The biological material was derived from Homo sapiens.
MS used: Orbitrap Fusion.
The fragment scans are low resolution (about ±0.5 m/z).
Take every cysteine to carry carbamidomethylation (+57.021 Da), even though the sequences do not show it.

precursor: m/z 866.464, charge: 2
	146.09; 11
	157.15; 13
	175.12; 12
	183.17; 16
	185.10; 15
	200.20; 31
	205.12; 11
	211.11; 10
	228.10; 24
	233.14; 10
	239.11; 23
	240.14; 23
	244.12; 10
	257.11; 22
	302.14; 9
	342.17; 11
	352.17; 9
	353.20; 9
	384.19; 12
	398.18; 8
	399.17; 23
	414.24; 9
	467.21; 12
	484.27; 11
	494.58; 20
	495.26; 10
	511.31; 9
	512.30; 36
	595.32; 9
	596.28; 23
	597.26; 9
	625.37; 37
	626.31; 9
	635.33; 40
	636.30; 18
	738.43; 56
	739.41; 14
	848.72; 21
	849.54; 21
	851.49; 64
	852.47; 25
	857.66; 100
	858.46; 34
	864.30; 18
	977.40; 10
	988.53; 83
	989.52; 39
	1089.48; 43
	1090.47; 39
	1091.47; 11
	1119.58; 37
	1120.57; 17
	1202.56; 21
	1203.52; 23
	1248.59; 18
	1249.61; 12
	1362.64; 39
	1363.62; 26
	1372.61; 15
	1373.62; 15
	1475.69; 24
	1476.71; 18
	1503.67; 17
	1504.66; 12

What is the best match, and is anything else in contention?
{"QQINEMHLLIQQAR(+10)": "99%"}

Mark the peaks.
y_1 = 185.10 | b_2-H2O or y_2-NH3 = 239.11 | b_2-NH3 = 240.14 | b_2 = 257.11 | a_3 = 342.17 | b_3-H2O = 352.17 | b_3-NH3 = 353.20 | y_3 = 384.19 | b_4-NH3 = 467.21 | b_4 = 484.27 | y_4-NH3 or y_8^2 = 495.26 | y_4 = 512.30 | b_5-H2O = 595.32 | b_5-NH3 = 596.28 | b_5-NH3+i = 597.26 | y_5 = 625.37 | y_5+i = 626.31 | y_6 = 738.43 | y_6+i = 739.41 | y_7 = 851.49 | y_7+i = 852.47 | p-H2O^2 = 857.66 | b_7-NH3 = 864.30 | b_8-NH3 = 977.40 | y_8 = 988.53 | y_8+i = 989.52 | b_9-H2O = 1089.48 | y_9 = 1119.58 | y_9+i = 1120.57 | b_10-H2O = 1202.56 | b_10-NH3 = 1203.52 | y_10 = 1248.59 | y_10+i = 1249.61 | y_11 = 1362.64 | y_11+i = 1363.62 | y_12 = 1475.69

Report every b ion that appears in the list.
b2 and b4.

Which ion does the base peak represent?
The m/z 857.66 peak is p-H2O^2, meaning the whole peptide after loss of water.

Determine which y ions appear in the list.
y1, y3, y4, y5, y6, y7, y8, y9, y10, y11 and y12.